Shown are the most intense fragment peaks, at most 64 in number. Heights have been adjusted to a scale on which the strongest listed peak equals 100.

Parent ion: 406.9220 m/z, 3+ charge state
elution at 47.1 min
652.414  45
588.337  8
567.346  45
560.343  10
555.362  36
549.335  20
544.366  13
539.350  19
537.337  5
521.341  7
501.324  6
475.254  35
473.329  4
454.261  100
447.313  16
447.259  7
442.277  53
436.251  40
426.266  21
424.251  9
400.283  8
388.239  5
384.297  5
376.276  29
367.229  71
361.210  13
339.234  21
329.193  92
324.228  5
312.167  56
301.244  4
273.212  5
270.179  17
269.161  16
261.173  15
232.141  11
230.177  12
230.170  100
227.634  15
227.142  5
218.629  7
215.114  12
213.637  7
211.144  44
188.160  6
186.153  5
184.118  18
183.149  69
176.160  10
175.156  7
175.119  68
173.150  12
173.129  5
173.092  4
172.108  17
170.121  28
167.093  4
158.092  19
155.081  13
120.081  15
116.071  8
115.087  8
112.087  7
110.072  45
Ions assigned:
- imm. H, 110.07
- imm. R-NH3, 112.09
- internal PG, 155.08
- y(1)-NH3, 158.09
- y(1), 175.12
- internal LP-CO, 183.15
- b(1)(2+), 184.12
- internal LP, 211.14
- y(2)-NH3, 215.11
- b(2)-H2O(2+), 218.63
- b(2)(2+), 227.63
- tag ion, 230.17
- y(2), 232.14
- y(3)-NH3, 312.17
- internal LPL, 324.23
- y(3), 329.19
- a(1), 339.23
- b(1), 367.23
- a(2), 426.27
- b(2)-H2O, 436.25
- y(4), 442.28
- b(2), 454.26
- a(3), 539.35
- b(3)-H2O, 549.34
- y(5), 555.36
- b(3), 567.35
- y(6), 652.41
Sequences that fit:
  [+229.1629]-HSLPLLPGR: almost certain
Elemental formula: C53[13C]4H96N15[15N]O13 | Theoretical neutral mass: 1217.7447 Da | Error: -0.5 ppm | Bond coverage: 8 of 8 | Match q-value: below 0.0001 | From protein: Telomerase protein component 1 (TEP1, Q99973) | Position in protein: 669-677 | Neutral mass: 1217.744 Da

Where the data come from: Species of origin: Homo sapiens. Experimental condition: run type: fraction series; material: cells; fraction: 7. Digestion protease: trypsin. Precursors were fragmented using HCD; instrument: Q Exactive HF.